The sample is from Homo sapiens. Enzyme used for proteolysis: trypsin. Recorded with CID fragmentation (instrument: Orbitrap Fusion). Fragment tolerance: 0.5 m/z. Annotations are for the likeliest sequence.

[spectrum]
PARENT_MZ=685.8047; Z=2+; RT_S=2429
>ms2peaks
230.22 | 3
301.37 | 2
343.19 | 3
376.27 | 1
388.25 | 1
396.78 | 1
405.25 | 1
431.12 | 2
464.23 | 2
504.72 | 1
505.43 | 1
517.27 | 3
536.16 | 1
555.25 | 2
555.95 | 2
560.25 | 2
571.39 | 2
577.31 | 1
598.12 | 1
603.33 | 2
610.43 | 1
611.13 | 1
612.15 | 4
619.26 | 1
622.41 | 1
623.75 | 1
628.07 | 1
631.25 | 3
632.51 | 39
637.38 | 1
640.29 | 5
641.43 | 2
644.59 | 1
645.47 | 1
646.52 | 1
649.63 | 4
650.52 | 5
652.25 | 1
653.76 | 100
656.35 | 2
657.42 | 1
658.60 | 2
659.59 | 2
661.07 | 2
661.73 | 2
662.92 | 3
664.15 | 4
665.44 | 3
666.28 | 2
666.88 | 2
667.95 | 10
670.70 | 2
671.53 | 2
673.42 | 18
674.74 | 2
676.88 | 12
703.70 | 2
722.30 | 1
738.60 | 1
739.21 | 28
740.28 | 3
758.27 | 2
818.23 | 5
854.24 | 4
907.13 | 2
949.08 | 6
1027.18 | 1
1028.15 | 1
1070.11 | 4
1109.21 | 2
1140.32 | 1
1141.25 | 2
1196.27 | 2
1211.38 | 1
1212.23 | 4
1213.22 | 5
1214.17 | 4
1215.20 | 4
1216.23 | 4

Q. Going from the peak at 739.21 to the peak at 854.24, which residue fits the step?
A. Gap 115.03: aspartate (D), residue mass 115.03.

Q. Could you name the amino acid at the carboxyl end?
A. The residue is arginine (R).

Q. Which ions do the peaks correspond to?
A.
- 739.21: y_5
- 854.24: y_6
- 517.27: b_3
- 632.51: b_4
- 818.23: b_5
- 1109.21: b_7
- 676.88: p-18^2
- 740.28: y_5 iso1

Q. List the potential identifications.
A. (+229.16)-ASEDWMC(+57.02)SR (prob. 99%)

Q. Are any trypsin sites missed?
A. It has none.

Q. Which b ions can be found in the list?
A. b3, b4, b5 and b7.

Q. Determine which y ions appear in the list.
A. y5 and y6.